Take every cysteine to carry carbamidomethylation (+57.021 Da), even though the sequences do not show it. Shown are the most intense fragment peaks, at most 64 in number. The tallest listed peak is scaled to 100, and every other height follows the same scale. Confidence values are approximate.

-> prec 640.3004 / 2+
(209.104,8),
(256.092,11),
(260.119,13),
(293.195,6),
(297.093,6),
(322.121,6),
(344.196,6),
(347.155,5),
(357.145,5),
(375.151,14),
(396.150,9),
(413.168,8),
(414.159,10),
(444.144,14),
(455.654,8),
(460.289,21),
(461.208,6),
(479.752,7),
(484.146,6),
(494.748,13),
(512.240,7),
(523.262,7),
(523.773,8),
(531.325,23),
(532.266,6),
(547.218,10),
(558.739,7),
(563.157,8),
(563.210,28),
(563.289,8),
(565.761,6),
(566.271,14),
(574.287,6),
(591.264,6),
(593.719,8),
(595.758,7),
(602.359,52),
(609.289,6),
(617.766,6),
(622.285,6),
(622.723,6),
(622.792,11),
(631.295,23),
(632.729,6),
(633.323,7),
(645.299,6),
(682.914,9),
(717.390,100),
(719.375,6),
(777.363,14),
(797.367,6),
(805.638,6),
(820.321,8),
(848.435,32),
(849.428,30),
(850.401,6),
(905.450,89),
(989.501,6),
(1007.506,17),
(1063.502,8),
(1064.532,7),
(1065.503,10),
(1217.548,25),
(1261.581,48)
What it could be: {"DTGTGMDAATIAR": "very high, 99%"}
Mods: none
Theoretical neutral mass: 1278.5874 Da
Matched intensity: 51%
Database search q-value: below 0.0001
From protein: histidine kinase (CCNA_02967, A0A0H3CBZ2)
Residues: 597-609
Precursor neutral mass: 1278.586 Da
Interpreted peaks:
256.092 → b3-H2O
347.155 → a4
357.145 → b4-H2O
375.151 → b4
414.159 → b5-H2O
460.289 → y4
494.748 → y10-H2O++
523.262 → y11-H2O++
531.325 → y5
532.266 → y11++
563.210 → b6
602.359 → y6
631.295 → p-H2O++
717.390 → y7
820.321 → b9
848.435 → y8
905.450 → y9
1063.502 → y11

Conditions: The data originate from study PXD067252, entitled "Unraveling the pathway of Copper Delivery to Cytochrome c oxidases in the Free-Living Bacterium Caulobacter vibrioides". Species: Caulobacter vibrioides NA1000. Experimental condition: strain: NA1000; material: whole cells. Cleavage enzyme: trypsin. The data come from timsTOF Pro.